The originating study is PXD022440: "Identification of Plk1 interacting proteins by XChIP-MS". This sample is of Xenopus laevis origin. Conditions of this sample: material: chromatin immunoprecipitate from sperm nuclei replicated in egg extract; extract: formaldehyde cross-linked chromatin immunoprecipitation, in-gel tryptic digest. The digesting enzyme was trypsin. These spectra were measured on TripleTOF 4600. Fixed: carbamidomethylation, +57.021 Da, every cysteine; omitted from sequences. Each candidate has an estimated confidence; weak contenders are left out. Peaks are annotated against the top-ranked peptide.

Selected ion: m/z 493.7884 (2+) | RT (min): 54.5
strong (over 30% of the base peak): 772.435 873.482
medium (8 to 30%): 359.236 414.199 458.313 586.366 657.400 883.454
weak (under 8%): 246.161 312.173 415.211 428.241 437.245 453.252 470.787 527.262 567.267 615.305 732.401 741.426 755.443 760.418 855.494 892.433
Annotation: y3 +LAR 359.236, y4 +V 458.313, y5 +Q 586.366, y6 +A 657.400, y7 +D 772.435, y8 +T 873.482, y8++ 437.245, b7 741.426, y8-H2O++ 428.241, int(DAQV) 414.199
Candidates, best first:
- LTDAQVLAR	0.99
Mods: none
Molecular formula: C42H75N13O14
Calculated mass: 985.5556 Da
Intensity explained: 79%
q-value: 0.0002
Neutral mass: 985.562 Da